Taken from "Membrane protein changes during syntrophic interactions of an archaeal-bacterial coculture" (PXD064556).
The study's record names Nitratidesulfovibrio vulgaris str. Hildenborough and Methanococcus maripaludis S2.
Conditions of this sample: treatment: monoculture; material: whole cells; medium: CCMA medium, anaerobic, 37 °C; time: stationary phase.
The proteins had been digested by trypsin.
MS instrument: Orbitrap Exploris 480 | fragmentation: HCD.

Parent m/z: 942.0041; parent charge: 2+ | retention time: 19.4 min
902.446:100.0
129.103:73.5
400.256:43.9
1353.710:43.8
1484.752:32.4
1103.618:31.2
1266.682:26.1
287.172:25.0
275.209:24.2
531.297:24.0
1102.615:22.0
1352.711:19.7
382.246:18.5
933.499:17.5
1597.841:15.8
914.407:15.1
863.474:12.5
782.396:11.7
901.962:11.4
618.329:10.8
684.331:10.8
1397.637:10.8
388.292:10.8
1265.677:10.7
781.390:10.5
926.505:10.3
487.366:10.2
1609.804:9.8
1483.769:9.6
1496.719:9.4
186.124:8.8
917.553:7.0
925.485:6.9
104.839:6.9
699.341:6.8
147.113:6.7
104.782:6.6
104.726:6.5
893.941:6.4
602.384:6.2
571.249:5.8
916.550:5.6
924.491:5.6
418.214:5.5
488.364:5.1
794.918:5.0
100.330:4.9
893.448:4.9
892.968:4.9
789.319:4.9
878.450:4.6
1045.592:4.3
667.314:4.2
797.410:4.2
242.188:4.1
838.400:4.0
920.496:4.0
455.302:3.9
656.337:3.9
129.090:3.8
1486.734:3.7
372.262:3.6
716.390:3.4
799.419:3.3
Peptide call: TGKLMSYGETNVDVIKK
Reliability: weak
Other possibilities: TGKLMSYGETNVDVLKK [weak]
I/L variants: identical fragment masses.
Marked peaks, taking the likeliest candidate: 129.103 = y1-18 | 400.256 = b4 | 287.172 = b3 | 275.209 = y2 | 531.297 = b5 | 1102.615 = y10 | 1352.711 = y12 | 382.246 = b4-18 | 618.329 = b6 | 388.292 = y3 | 1265.677 = y11 | 781.390 = b7 | 487.366 = y4 | 147.113 = y1 | 602.384 = y5 | 916.550 = y8 | 1045.592 = y9 | 372.262 = a4